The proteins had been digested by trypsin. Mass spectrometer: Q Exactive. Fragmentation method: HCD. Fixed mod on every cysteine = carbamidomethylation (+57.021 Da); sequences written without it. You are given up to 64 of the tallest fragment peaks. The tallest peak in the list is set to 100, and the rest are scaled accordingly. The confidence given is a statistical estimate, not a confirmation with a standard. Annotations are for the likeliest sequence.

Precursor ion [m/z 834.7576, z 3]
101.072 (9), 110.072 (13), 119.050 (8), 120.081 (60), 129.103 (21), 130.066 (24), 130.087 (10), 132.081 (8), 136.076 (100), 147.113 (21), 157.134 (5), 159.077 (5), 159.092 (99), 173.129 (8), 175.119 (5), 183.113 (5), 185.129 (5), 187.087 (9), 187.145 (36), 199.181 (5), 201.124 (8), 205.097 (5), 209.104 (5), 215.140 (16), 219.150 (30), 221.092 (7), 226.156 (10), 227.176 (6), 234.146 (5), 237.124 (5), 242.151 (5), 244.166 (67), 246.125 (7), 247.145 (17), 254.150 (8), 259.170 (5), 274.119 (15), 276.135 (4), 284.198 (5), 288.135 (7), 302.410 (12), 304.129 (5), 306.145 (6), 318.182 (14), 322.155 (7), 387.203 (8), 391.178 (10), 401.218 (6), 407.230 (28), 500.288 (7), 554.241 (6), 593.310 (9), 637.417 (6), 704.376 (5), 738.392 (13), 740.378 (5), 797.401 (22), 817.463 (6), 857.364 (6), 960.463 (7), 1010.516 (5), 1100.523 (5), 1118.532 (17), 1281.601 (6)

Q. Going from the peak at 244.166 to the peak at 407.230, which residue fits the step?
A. The match is tyrosine (Y): gap 163.064, residue mass 163.063.

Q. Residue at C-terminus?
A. Lysine (K).

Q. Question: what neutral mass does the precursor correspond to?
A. That works out to 2501.251 Da: (m/z − 1.00728) × 3.

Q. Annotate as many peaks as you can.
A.
147.11: y(1) +K
244.17: y(2) +P
407.23: y(3) +Y
593.31: y(4) +W
740.38: y(5) +F
797.40: y(6) +G
960.46: y(7) +Y
1118.53: y(9) +GT
1281.60: y(10) +Y
247.15: b(2) +VF
129.10: y(1)-H2O
130.09: y(1)-NH3
226.16: y(2)-H2O
1100.52: y(9)-H2O
387.20: b(4)-H2O
500.29: b(5)-H2O
704.38: b(7)-H2O
817.46: b(8)-H2O
219.15: a(2)
159.08: internal-GT
173.13: internal-LS-CO
183.11: internal-LS-H2O
187.15: internal-TL-CO
199.18: internal-LL-CO
201.12: internal-LS
205.10: internal-FG
215.14: internal-TL
221.09: internal-YG
227.18: internal-LL
246.13: internal-SW-CO
274.12: internal-SW
284.20: internal-GLL
288.14: internal-FGT-H2O
306.15: internal-FGT
318.18: internal-LFG
391.18: internal-GFW
554.24: internal-YGFW
120.08: imm(F)
136.08: imm(Y)
159.09: imm(W)

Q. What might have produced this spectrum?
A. VFGTLFGLLSWYGTYGFWYPK
Certainty: secure
Competing matches: nothing close